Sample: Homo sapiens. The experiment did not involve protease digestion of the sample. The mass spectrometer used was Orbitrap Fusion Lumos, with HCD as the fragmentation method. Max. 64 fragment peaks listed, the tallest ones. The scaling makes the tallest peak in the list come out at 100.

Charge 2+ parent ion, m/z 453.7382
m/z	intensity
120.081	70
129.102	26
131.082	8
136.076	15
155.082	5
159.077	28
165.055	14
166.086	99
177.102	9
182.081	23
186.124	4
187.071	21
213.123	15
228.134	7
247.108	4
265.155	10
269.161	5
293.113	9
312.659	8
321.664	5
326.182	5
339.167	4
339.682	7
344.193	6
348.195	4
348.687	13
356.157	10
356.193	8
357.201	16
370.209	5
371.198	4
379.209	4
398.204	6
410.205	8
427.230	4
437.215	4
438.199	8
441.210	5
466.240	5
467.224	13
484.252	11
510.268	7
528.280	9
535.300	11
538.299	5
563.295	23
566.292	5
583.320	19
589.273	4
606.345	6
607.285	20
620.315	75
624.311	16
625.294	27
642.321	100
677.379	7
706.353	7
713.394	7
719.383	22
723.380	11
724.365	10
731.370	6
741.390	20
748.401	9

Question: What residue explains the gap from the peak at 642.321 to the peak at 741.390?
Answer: Gap 99.069: valine (V), residue mass 99.068.

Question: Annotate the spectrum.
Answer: 166.086 (y1 +F); 265.155 (y2 +V); 748.401 (y7); 159.077 (b2 +GT); 344.193 (b4 +KG); 528.280 (b6 +PS); 642.321 (b7 +N); 321.664 (b7 2+); 741.390 (b8 +V); 371.198 (b8 2+); 731.370 (y7-NH3); 269.161 (b3-H2O); 326.182 (b4-H2O); 510.268 (b6-H2O); 624.311 (b7-H2O); 625.294 (b7-NH3); 312.659 (b7-H2O 2+); 723.380 (b8-H2O); 724.365 (b8-NH3); 131.082 (a2); 713.394 (a8); 155.082 (internal GP); 186.124 (internal KG); 356.157 (internal GPSN); 370.209 (internal KGPS); 398.204 (internal PSNV); 120.081 (immonium F)

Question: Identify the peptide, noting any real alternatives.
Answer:
  GTKGPSNVF 99%
Likely also present: DAVGPRSGF [z=2] - 187.071 (b2); 466.240 (y4); 563.295 (y5); 620.315 (y6); 719.383 (y7)